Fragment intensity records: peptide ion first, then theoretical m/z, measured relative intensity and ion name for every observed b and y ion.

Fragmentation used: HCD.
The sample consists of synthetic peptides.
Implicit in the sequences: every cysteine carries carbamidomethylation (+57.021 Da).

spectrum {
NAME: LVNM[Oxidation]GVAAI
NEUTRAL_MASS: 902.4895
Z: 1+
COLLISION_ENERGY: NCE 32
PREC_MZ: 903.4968
idx       M/Z       Abundance Annotation
=======================================
1         203.139   6         y2
2         213.160   29        b2
3         327.203   100       b3
4         474.238   42        b4
5         531.260   92        b5
6         577.301   8         y6
7         630.328   38        b6
8         691.344   18        y7
9         701.365   26        b7
10        772.402   18        b8
}

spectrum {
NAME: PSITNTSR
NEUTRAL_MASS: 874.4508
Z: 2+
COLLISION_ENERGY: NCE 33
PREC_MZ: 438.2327
idx       M/Z       Abundance Annotation
=======================================
1         175.119   44        y1
2         185.092   29        b2
3         239.124   2         y4++
4         262.151   3         y2
5         363.199   6         y3
6         477.242   13        y4
7         578.289   57        y5
8         691.373   43        y6
9         778.405   100       y7
}

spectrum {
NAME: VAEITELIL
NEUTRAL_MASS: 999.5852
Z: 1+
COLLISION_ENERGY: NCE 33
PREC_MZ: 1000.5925
idx       M/Z       Abundance Annotation
=======================================
1         171.113   34        b2
2         300.155   100       b3
3         413.239   42        b4
4         514.287   34        b5
5         643.330   85        b6
6         756.414   40        b7
}

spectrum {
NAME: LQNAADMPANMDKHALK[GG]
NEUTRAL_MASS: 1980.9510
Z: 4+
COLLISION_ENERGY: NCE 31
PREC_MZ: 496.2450
idx       M/Z       Abundance Annotation
=======================================
1         242.150   35        b2
2         261.156   42        y1
3         356.193   14        b3
4         374.240   19        y2
5         413.549   8         y10+++
6         427.230   24        b4
7         445.277   6         y3
8         478.753   8         y7++
9         498.267   8         b5
10        535.774   12        y8++
11        571.293   21        y9++
12        613.294   45        b6
13        619.819   100       y10++
14        685.339   17        y11++
15        710.431   9         y5
16        742.853   8         y12++
17        744.334   9         b7
18        778.371   14        y13++
19        813.890   14        y14++
20        825.458   12        y6
21        861.409   5         b16++
22        1070.541  7         y8
23        1141.578  5         y9
24        1238.631  4         y10
}

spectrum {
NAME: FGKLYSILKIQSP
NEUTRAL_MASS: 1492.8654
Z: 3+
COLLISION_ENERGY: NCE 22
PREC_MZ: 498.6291
idx       M/Z       Abundance Annotation
=======================================
1         116.071   87        y1
2         203.103   38        y2
3         205.097   1         b2
4         331.161   1         y3
5         333.192   4         b3
6         343.216   7         y6++
7         348.689   6         b6++
8         399.758   3         y7++
9         405.231   8         b7++
10        444.245   1         y4
11        446.276   4         b4
12        461.773   4         b8++
13        572.340   18        y5
14        581.348   4         y10++
15        582.363   5         b10++
16        609.340   11        b5
17        646.392   44        b11++
18        673.906   5         y12++
19        685.424   35        y6
20        689.908   100       b12++
21        696.372   25        b6
22        798.508   3         y7
23        809.456   19        b7
24        922.540   7         b8
25        1050.635  1         b9
}

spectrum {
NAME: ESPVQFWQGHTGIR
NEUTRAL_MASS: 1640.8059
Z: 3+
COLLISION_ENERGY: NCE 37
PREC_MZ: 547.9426
idx       M/Z       Abundance Annotation
=======================================
1         175.119   21        y1
2         217.082   7         b2
3         288.203   1         y2
4         292.169   7         y5++
5         320.680   5         y6++
6         345.224   21        y3
7         384.709   5         y7++
8         446.272   40        y4
9         477.749   21        y8++
10        551.283   22        y9++
11        583.331   22        y5
12        615.312   6         y10++
13        640.353   100       y6
14        664.847   2         y11++
15        768.411   70        y7
16        954.490   59        y8
17        1101.559  32        y9
18        1229.617  12        y10
}

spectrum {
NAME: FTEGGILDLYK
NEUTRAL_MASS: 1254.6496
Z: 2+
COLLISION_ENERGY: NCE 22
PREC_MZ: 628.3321
idx       M/Z       Abundance Annotation
=======================================
1         147.113   9         y1
2         249.123   79        b2
3         310.176   10        y2
4         378.166   9         b3
5         423.260   7         y3
6         435.187   7         b4
7         492.209   3         b5
8         504.274   9         y9++
9         538.287   16        y4
10        554.798   20        y10++
11        605.293   8         b6
12        651.371   30        y5
13        718.377   3         b7
14        764.455   7         y6
15        821.477   17        y7
16        833.404   3         b8
17        878.498   59        y8
18        946.488   2         b9
19        1007.541  100       y9
20        1108.589  15        y10
}

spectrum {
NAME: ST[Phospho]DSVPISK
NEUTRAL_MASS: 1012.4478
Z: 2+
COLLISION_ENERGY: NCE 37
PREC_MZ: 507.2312
idx       M/Z       Abundance Annotation
=======================================
1         147.113   15        y1
2         234.145   59        y2
3         269.053   2         b2
4         347.229   6         y3
5         444.282   100       y4
6         543.350   9         y5
7         630.382   16        y6
8         745.409   10        y7
}

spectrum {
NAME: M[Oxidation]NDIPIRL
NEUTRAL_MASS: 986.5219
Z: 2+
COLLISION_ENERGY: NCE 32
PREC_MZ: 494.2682
idx       M/Z       Abundance Annotation
=======================================
1         132.102   3         y1
2         249.674   4         y4++
3         262.086   14        b2
4         288.203   6         y2
5         377.113   25        b3
6         401.287   3         y3
7         490.197   2         b4
8         498.340   100       y4
9         611.424   28        y5
10        726.451   19        y6
11        840.494   10        y7
}